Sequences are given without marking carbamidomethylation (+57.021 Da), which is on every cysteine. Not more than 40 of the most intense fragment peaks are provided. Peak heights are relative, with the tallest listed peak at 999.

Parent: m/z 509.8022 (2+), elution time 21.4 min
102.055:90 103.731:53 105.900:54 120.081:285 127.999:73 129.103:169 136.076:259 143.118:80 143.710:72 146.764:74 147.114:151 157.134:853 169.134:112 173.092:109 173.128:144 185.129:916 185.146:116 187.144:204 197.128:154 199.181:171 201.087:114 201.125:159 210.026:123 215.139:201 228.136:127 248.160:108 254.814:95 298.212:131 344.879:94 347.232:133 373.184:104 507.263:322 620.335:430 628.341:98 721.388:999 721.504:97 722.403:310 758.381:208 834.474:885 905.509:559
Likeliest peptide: LALTLCVTK 99%
Modified residues: only the fixed ones
Formula: C45H83N11O13S
Calculated mass: 1017.5893 Da
Explained intensity: 69%
Backbone bonds with an ion: 8 of 8
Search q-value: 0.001
Protein: Caspase-14 (Casp14, O89094)
Location: 23-31
Protein's organism: Mus musculus
Fragment assignments:
mz,ion
129.103,y1-H2O
147.114,y1
157.134,a2
173.128,internal VT-CO
185.129,b2
187.144,internal LT-CO
197.128,internal LT-H2O
201.125,internal VT
215.139,internal LT
248.160,y2
298.212,b3
347.232,y3
507.263,y4
620.335,y5
721.388,y6
834.474,y7
905.509,y8

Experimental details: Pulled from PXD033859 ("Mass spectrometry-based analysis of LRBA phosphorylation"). Sampled organism(s): Mus musculus. Myc-tagged LRBA was overexpressed with the vasopressin V2 receptor in HEK293T cells and treated with the V2R agonist dDAVP or vehicle. LRBA was pulled down, gel-separated and digested with different proteases to map phosphorylation sites. The sample: strain: HEK293T; extract: trypsin digest. The digest was prepared with trypsin. Spectrometer: Orbitrap Fusion Lumos.